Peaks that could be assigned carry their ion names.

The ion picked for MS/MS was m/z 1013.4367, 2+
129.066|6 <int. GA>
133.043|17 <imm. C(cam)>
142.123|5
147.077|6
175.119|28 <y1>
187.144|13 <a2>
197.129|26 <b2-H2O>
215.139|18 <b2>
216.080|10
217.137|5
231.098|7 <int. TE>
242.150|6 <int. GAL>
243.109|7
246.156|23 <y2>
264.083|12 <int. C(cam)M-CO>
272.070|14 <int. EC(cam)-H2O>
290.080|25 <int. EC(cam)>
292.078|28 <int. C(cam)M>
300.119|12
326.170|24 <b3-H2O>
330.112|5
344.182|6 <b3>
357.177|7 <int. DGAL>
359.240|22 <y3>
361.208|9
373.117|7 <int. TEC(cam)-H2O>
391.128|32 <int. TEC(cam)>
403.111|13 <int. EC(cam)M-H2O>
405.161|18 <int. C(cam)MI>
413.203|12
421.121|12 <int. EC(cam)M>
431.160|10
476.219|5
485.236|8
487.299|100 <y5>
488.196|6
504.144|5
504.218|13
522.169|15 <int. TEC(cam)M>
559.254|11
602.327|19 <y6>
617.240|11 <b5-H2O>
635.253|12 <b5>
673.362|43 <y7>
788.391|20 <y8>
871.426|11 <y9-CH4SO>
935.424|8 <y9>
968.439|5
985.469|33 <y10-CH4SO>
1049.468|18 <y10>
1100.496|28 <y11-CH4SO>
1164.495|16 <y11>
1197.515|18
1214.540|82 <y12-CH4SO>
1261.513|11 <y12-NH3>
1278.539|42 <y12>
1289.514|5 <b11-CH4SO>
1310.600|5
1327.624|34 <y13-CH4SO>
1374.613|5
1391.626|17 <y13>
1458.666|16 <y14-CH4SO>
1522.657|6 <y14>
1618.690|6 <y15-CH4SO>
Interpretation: ITEC(cam)MINDNM(ox)DADGALAR
P(correct): 99%
Modifications: carbamidomethylation on C4 and oxidation on M10; Theoretical neutral mass: 2024.8602 Da; Precursor mass error: -0.6 ppm; Matched intensity: 85%; Bond coverage: 15 of 17; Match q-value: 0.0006; Protein match: Gamma-interferon-inducible lysosomal thiol reductase (LOC118275620, A0A2H1VNB4); Location: 141-158; Protein's organism: Spodoptera frugiperda; Precursor neutral mass: 2024.859 Da; Order not fixed by the main ion series: I1-T2, G14-A15

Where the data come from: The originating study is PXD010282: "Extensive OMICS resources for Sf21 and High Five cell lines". Species in the dataset: Spodoptera frugiperda and Trichoplusia ni. Recorded for this sample: strain: Sf21; material: cells; extract: tryptic peptides, high pH reversed-phase prefractionated; method: MaxQuant Andromeda peak list, HCD FTMS. enzyme=trypsin. Where isotope peaks gave a fragment's charge, it was converted to its singly charged m/z.